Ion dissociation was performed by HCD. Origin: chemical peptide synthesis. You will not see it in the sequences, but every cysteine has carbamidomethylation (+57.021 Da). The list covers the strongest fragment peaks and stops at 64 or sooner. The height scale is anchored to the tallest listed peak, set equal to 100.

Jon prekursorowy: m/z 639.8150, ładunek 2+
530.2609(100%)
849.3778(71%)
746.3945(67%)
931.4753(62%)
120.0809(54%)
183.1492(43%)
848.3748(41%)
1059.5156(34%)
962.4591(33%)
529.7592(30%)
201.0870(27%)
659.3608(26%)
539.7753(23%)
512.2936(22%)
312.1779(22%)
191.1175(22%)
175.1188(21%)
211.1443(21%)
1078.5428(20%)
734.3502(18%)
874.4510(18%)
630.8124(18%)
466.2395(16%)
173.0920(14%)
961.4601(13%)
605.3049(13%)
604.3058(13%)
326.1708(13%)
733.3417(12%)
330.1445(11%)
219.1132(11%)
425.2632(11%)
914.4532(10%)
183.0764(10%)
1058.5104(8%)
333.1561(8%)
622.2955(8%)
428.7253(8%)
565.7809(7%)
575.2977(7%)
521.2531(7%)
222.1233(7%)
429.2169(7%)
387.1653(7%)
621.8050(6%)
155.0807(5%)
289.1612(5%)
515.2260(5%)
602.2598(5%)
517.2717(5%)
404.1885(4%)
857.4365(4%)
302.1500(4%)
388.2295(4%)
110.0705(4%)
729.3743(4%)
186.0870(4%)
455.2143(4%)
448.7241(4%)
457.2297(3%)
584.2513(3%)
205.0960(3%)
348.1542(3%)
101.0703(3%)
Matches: {"EAFGQSFSIHR": "99%"}
Elemental formula: C57H83N17O17
Calculated monoisotopic mass: 1277.6153 Da
Matched intensity: 50%
Bond coverage: 10 of 10
Measured neutral mass: 1277.615 Da
Peak identities: 101.0703 (imm(Q)), 110.0705 (imm(H)), 120.0809 (imm(F)), 173.0920 (a2), 175.1188 (y1), 183.0764 (b2-H2O), 186.0870 (internal GQ), 191.1175 (internal AF-CO), 201.0870 (b2), 205.0960 (internal FG), 219.1132 (internal AF), 312.1779 (y2), 330.1445 (b3-H2O), 333.1561 (internal FGQ), 348.1542 (b3), 387.1653 (b4-H2O), 425.2632 (y3), 428.7253 (y7-H2O 2+), 429.2169 (y7-NH3 2+), 466.2395 (y8 2+), 512.2936 (y4), 515.2260 (b5-H2O), 539.7753 (y9 2+), 575.2977 (y10 2+), 602.2598 (b6-H2O), 630.8124 (precursor-H2O 2+), 659.3608 (y5), 729.3743 (y6-NH3), 746.3945 (y6), 874.4510 (y7), 914.4532 (y8-NH3), 931.4753 (y8), 1078.5428 (y9)